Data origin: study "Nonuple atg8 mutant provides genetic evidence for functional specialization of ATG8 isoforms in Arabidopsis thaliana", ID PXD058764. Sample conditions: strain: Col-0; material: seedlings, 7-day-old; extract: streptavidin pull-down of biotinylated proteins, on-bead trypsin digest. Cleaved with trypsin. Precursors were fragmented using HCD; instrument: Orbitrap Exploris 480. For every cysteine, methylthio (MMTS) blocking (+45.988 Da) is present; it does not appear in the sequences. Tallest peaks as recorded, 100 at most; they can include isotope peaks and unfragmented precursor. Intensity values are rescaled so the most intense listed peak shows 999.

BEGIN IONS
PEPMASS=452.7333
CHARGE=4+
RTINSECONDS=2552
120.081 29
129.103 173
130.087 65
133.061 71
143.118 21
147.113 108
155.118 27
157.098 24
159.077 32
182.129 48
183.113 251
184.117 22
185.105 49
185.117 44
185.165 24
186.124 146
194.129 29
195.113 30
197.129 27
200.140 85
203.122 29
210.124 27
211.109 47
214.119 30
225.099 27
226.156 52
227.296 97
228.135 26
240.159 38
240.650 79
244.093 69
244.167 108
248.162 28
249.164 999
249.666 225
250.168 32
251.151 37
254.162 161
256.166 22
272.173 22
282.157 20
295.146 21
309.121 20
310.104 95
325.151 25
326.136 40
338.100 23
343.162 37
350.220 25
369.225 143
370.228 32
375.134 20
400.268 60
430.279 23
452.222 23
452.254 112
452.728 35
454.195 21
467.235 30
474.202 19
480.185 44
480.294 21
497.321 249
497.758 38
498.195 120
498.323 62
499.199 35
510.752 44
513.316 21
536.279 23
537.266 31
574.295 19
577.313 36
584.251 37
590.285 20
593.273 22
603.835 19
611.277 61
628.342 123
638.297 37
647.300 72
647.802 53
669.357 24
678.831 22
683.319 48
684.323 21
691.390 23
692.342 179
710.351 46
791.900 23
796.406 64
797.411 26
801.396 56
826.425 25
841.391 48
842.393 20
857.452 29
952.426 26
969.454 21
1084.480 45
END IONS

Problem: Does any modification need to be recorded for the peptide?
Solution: No modification to report.

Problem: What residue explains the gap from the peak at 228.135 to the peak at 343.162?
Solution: A gap of 115.027 fits aspartate (D), residue mass 115.027.

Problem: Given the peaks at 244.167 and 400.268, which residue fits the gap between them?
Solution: Gap 156.101: arginine (R), residue mass 156.101.

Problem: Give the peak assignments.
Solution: {"147.113": "y1", "244.167": "y2", "400.268": "y3", "497.321": "y4", "249.164": "y4^2+", "857.452": "y8", "497.758": "y9^2+", "603.835": "y11^2+", "669.357": "y12^2+", "228.135": "b2", "343.162": "b3", "129.103": "y1-H2O", "130.087": "y1-NH3", "226.156": "y2-H2O", "480.294": "y4-NH3", "240.650": "y4-NH3^2+", "210.124": "b2-H2O", "211.109": "b2-NH3", "325.151": "b3-H2O", "326.136": "b3-NH3", "584.251": "b5-H2O", "683.319": "b6-H2O", "796.406": "b7-H2O", "467.235": "b8-H2O^2+", "510.752": "b9-H2O^2+", "647.300": "b12-H2O^2+", "200.140": "a2", "159.077": "int SA", "225.099": "int HS", "244.093": "int DQ", "251.151": "int IH", "254.162": "int PR", "350.220": "int VIH", "375.134": "int DQM", "474.202": "int VDQM", "249.666": "y4^2+ iso1", "250.168": "y4^2+ iso2", "498.323": "y4 iso1", "647.802": "b12-H2O^2+ iso1", "684.323": "b6-H2O iso1", "797.411": "b7-H2O iso1"}

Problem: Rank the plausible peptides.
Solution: QVDQMVIHSASDPRPK
Conf.: near certain, 99%
Competing matches: none

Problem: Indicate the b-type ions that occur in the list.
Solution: b2 and b3.

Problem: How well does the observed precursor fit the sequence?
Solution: Since the calculated m/z is 452.7334, the error works out to -0.3 ppm.